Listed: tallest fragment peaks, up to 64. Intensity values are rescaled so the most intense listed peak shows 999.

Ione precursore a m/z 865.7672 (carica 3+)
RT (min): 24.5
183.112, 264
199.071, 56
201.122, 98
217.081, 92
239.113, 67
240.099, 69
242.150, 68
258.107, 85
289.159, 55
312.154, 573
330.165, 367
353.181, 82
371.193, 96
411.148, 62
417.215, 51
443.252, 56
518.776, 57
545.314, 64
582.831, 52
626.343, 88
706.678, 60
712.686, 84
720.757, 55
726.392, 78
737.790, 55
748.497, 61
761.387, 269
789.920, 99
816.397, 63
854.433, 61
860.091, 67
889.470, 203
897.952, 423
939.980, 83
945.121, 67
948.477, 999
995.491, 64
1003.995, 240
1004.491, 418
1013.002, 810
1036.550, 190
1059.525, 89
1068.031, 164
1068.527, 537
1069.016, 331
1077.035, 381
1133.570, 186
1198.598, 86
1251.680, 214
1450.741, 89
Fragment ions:
183.11: b2-H2O
199.07: internal-SE-H2O
201.12: b2
217.08: internal-SE
240.10: internal-QE-H2O
242.15: internal-LQ
258.11: internal-QE
289.16: y2
312.15: b3-H2O
330.17: b3
353.18: internal-ELQ-H2O
371.19: internal-ELQ
417.22: y3
443.25: b4
518.78: y8^2
545.31: y4
582.83: y9^2
626.34: y10^2
761.39: y6
789.92: y13^2
854.43: y14^2
860.09: parent-NH3^3
889.47: y7
897.95: y15^2
939.98: y16-NH3^2
948.48: y16^2
1004.00: y17-H2O^2
1004.49: y17-NH3^2
1013.00: y17^2
1036.55: y8
1068.03: y18-H2O^2
1068.53: y18-NH3^2
1077.04: y18^2
1133.57: y19^2
1251.68: y10
ID: LSELQETSEQAQSKFKSEKQNR (confident, 99%)
Modified residues: none | Chemical formula: C108H179N33O41 | Share of listed intensity explained: 85% | Taxon: Homo sapiens | Residues the ladder does not order: L1-S2, Q10-Q12, S17-E18, N21-R22

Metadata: Species: Homo sapiens. Experimental condition: clinical group: rheumatoid arthritis; material: CD14+ monocytes; method: LC-MS/MS Q Exactive. Protease for the digest: trypsin. Fragment ions were generated by HCD.